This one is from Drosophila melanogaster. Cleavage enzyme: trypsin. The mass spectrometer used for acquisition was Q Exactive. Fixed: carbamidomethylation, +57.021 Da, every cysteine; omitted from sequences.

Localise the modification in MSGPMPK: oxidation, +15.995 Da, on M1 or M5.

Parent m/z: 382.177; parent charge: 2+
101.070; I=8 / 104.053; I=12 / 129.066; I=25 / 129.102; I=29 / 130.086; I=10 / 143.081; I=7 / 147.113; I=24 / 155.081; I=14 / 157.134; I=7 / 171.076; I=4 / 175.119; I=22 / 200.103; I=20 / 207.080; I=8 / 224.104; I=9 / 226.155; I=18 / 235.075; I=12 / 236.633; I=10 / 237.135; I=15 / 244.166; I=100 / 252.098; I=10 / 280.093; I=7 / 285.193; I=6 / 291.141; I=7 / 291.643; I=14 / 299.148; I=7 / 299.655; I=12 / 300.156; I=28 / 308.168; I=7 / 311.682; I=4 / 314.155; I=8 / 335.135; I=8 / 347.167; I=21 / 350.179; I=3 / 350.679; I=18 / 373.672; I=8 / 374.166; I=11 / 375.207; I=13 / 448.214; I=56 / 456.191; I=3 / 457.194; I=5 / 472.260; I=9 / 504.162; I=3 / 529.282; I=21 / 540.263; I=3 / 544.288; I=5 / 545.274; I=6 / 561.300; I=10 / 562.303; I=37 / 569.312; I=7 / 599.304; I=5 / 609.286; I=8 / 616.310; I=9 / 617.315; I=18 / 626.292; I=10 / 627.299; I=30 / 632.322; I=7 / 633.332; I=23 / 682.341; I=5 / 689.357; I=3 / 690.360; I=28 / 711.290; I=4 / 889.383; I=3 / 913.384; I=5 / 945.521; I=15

With the modification on M1 there is a fit to b2 at 235.075, y3 at 375.207 and y5 at 529.282; with it on M5 there is not. Assigned site M1: M[+15.9949]SGPMPK.

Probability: 0.99
Fragment annotation: immonium M (104.053); y1-H2O (129.102); y1-NH3 (130.086); y1 (147.113); b2-CH4SO (171.076); a2 (207.080); y2-H2O (226.155); b2 (235.075); y4++ (236.633); y2 (244.166); y6-H2O++ (299.655); precursor-CH4SO++ (350.179); y3 (375.207); b5-CH4SO (456.191); y4 (472.260); y5 (529.282); y6 (616.310)